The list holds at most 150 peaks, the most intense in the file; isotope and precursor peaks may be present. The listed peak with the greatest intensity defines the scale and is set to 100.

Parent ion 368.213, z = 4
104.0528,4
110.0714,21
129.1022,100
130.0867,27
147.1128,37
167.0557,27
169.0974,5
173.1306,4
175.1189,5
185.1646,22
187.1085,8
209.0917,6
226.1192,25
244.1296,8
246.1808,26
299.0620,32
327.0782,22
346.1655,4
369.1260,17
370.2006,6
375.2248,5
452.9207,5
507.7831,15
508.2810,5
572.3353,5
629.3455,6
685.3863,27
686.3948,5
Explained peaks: y(1)-H2O 129.1022 | y(1) 147.1128 | y(1)-NH3 130.0867 | y(6) 685.3863 | y(2) 246.1808 | a(2) 185.1646 | y(9)++ 507.7831 | y(11)++ 629.3455 | y(6) isotope 686.3948 | y(12)+++ 452.9207 | y(9)++ isotope 508.2810 | y(3) 375.2248
Call: IVDKSNKPNVEVK 0.99
Modified residues: none | Explained intensity: 59% | Order not shown by the fragments: D3-K4, S5-K7, P8-V10

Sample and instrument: Sample organism: Caenorhabditis elegans. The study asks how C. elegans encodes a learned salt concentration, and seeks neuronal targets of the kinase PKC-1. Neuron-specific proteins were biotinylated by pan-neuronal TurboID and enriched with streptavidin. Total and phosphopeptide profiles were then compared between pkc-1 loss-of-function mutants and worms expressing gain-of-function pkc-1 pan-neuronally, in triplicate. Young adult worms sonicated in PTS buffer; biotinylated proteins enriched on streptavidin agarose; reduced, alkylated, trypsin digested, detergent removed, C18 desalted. Sample conditions: material: whole animals, neuronal proteins labelled by TurboID; genotype: pan-neuronal pkc-1(A160E) gain of function; pan-neuronal TurboID; time: young adult; extract: streptavidin-enriched proteins, total peptides. The proteins had been digested by trypsin. Fragmentation was carried out by HCD, with Q Exactive HF as the instrument.